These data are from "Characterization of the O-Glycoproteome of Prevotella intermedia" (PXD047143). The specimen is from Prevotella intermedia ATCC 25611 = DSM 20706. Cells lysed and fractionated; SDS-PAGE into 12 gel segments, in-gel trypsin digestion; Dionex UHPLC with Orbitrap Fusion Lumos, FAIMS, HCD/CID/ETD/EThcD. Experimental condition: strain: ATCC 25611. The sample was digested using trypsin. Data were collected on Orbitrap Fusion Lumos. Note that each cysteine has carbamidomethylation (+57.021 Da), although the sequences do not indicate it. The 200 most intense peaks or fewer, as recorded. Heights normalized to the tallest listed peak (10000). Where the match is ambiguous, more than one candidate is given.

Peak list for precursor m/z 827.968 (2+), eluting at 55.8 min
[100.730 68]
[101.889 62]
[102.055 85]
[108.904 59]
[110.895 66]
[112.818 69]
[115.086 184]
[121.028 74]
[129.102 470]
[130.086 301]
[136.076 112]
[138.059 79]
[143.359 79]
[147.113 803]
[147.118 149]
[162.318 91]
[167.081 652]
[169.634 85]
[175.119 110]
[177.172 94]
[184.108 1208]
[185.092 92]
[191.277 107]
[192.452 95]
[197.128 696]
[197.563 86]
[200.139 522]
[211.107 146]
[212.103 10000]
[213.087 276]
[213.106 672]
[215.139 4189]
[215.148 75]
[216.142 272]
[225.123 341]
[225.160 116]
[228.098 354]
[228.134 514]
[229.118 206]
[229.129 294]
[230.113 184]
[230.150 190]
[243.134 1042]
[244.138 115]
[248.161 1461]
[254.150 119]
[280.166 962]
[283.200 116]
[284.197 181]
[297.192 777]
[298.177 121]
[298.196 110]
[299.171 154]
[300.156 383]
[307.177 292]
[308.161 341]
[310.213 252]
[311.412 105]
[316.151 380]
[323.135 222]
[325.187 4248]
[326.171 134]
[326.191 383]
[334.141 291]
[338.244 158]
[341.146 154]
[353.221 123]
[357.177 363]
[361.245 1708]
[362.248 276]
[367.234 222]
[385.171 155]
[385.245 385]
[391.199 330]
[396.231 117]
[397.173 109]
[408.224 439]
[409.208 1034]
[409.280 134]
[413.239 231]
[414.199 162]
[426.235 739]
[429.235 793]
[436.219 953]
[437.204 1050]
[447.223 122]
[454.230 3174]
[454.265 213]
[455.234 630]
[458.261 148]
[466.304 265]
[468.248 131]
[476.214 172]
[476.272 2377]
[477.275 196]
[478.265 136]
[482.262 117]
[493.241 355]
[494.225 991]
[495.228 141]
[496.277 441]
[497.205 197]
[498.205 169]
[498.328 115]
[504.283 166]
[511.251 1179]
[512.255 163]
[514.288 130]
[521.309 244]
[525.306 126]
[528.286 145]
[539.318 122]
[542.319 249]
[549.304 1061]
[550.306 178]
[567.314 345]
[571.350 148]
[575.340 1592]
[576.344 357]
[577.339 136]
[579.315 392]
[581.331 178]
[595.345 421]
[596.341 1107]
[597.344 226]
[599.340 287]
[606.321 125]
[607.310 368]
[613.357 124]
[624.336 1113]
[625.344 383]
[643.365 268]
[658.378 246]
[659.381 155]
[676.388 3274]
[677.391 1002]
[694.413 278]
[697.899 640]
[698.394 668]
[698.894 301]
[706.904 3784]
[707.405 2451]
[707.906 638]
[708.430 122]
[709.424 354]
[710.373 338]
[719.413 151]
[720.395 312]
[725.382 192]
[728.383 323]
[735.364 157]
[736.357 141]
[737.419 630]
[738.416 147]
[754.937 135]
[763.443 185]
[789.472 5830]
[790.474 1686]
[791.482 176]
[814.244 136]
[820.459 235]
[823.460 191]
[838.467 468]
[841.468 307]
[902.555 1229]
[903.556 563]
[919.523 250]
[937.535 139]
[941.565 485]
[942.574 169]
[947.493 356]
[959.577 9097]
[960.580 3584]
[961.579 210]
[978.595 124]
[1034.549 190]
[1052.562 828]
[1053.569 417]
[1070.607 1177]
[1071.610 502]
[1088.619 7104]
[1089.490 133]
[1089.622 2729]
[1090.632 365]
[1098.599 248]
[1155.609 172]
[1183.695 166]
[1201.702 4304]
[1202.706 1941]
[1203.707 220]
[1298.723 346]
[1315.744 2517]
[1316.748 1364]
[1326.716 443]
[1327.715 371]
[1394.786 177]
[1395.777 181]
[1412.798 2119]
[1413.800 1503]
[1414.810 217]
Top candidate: ELPNLEGILTVDLTK [0.99]
Molecular formula: C74H127N17O25 | Calculated mass: 1653.9189 Da | Bond coverage: 14 of 14 | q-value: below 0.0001 | Neutral mass: 1653.921 Da
Ions assigned: a1 102.055, y1-18 129.102, y1-17 130.086, y1 147.113, internal PN-28 184.108, internal NL-28 200.139, internal PN 212.103, internal PN iso1 213.106, a2 215.139, a2 iso1 216.142, b2-18 225.123, internal NL 228.134, internal DL 229.118, y2-18 230.150, b2 243.134, b2 iso1 244.138, y2 248.161, internal GIL 284.197, internal LEG 300.156, internal TVD 316.151, internal LPN 325.187, internal LPN iso1 326.191, internal NLE 357.177, y3 361.245, y3 iso1 362.248, internal GILT 385.245, internal LEGI 413.239, internal NLEG 414.199, a4 426.235, internal LTVD 429.235, b4-18 436.219, b4-17 437.204, b4 454.230, b4 iso1 455.234, y4-18 458.261, y4 476.272, y4 iso1 477.275, internal PNLEG 511.251, internal PNLEG iso1 512.255, a5 539.318, b5-18 549.304, b5-18 iso1 550.306, b5 567.314, y5 575.340, y5 iso1 576.344, internal PNLEGI 624.336, internal PNLEGI iso1 625.344, y12^2 658.378, y6 676.388, y6 iso1 677.391, y13-18^2 697.899, y13-17^2 698.394, y13-17^2 iso1 698.894, y13^2 706.904, y13^2 iso1 707.405, y13^2 iso2 707.906, b7-18 735.364, b7-17 736.357, y14-17^2 754.937, y14^2 763.443, y7 789.472, y7 iso1 790.474, y7 iso2 791.482, y8 902.555, y8 iso1 903.556, y9-18 941.565, y9-18 iso1 942.574, y9 959.577, y9 iso1 960.580, y9 iso2 961.579, y10-18 1070.607, y10-18 iso1 1071.610, y10 1088.619, y10 iso1 1089.622, y10 iso2 1090.632, y11-18 1183.695, y11 1201.702, y11 iso1 1202.706, y11 iso2 1203.707, y12-17 1298.723, y12 1315.744, y12 iso1 1316.748, y13-18 1394.786, y13-17 1395.777, y13 1412.798, y13 iso1 1413.800, y13 iso2 1414.810